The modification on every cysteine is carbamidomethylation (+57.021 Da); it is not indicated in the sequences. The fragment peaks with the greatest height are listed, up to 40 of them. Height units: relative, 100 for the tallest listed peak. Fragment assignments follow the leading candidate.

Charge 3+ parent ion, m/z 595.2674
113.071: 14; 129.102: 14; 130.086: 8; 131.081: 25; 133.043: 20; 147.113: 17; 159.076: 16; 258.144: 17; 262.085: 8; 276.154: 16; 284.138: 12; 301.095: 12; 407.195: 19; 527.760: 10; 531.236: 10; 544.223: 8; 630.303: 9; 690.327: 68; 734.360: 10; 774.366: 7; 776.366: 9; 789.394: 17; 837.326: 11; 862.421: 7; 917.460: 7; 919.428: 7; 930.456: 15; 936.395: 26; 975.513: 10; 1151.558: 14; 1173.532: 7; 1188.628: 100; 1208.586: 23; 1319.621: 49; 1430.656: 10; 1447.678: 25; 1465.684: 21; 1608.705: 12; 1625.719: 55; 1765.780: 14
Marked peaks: 129.102 (y1-H2O); 130.086 (y1-NH3); 131.081 (a2); 133.043 (imm. C(cam)); 147.113 (y1); 159.076 (b2); 258.144 (y2-H2O); 262.085 (internal TC); 276.154 (y2); 284.138 (internal PW); 301.095 (b3-H2O); 407.195 (y3); 527.760 (y8++); 544.223 (internal PWME); 690.327 (y5); 789.394 (y6); 917.460 (y7); 1151.558 (y9); 1208.586 (y10); 1319.621 (y11-NH3); 1447.678 (y12-H2O); 1465.684 (y12); 1608.705 (y13-NH3); 1625.719 (y13)
Assignment: GTCEQGPHQVPWMEK
Match confidence: confident, 99%
Modifications: only the fixed ones
Backbone bonds with an ion: 11 of 14
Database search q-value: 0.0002
Neutral mass: 1782.780 Da

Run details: The digestion used trypsin. The experiment used Orbitrap Fusion Lumos as its mass spectrometer.